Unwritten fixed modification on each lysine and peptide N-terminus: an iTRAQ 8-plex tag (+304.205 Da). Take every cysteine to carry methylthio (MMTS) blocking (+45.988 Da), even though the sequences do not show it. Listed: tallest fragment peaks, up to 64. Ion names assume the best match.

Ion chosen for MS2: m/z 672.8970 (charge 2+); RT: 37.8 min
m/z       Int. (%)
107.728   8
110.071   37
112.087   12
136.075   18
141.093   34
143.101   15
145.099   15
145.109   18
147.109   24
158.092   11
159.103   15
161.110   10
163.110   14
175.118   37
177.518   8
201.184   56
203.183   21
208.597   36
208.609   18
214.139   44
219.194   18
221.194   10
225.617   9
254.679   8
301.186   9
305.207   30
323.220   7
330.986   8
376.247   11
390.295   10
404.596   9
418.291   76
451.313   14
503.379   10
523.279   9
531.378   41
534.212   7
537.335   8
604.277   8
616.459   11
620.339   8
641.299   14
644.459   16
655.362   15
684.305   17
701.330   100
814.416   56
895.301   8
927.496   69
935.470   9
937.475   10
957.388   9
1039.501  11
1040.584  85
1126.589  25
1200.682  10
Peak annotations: y1 175.118 | y8 604.277 | y9 701.330 | y10 814.416 | y11 927.496 | b1 418.291 | b2 531.378 | b3 644.459 | y1-NH3 158.092 | y9-NH3 684.305 | a2 503.379 | imm(R-NH3) 112.087
Putative IDs: {"LILPGSGGGGGR": "90%"}
Chemical formula: C51[13C]7H101N18[15N]O17 | Precursor mass error: -2.5 ppm | Species: Triticum aestivum | Order not fixed by the main ion series: G5-G11

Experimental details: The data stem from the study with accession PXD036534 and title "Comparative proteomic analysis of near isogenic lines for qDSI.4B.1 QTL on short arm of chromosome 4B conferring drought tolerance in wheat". The sample was sourced from Triticum aestivum. Experimental condition: strain: near-isogenic line pair qDSI.4B.1-8; material: flag leaf; time: 7 days after anthesis; fraction: 8. The digestion used trypsin. Recorded on Q Exactive HF.